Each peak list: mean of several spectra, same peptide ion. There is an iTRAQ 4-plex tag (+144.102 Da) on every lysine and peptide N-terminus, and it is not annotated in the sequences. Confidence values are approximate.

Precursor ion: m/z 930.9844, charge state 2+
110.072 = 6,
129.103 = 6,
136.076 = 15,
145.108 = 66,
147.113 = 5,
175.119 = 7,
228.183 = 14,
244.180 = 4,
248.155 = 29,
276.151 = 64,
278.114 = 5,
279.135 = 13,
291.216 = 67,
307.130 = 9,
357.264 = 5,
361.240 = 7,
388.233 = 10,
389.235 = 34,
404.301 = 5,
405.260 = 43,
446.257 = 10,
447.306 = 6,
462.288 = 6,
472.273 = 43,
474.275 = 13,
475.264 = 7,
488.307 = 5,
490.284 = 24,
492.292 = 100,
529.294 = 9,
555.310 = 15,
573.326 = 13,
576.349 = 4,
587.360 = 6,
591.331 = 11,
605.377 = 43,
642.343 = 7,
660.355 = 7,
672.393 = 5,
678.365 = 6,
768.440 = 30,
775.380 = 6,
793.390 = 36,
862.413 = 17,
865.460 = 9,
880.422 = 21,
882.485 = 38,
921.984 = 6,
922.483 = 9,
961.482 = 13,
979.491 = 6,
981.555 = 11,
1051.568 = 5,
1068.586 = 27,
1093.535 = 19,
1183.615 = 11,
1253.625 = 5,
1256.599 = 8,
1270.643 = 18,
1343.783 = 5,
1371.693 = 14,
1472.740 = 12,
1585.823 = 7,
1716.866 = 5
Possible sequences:
- MLTTSDSVNYLSNK 0.99
Modifications: only the fixed ones; Cleavages seen: 13 of 13; Residues whose order the peaks leave open: none
Peak identities: 136.076 imm Y; 145.108 tag ion; 248.155 a1; 276.151 b1; 278.114 int(NY); 291.216 y1; 361.240 a2; 388.233 y2-NH3; 389.235 b2; 405.260 y2; 462.288 a3; 472.273 b3-H2O; 474.275 y3-H2O; 475.264 y3-NH3; 490.284 b3; 492.292 y3; 573.326 b4-H2O; 587.360 y4-H2O; 591.331 b4; 605.377 y4; 660.355 b5-H2O; 678.365 b5; 768.440 y5; 775.380 b6-H2O; 793.390 b6; 862.413 b7-H2O; 865.460 y6-NH3; 880.422 b7; 882.485 y6; 921.984 precursor-H2O²⁺; 922.483 precursor-NH3²⁺; 961.482 b8-H2O; 979.491 b8; 981.555 y7; 1068.586 y8; 1093.535 b9; 1183.615 y9; 1253.625 y10-NH3; 1256.599 b10; 1270.643 y10; 1371.693 y11; 1472.740 y12; 1585.823 y13

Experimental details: Taxonomy: Plasmodium falciparum. Peptides were fragmented with HCD.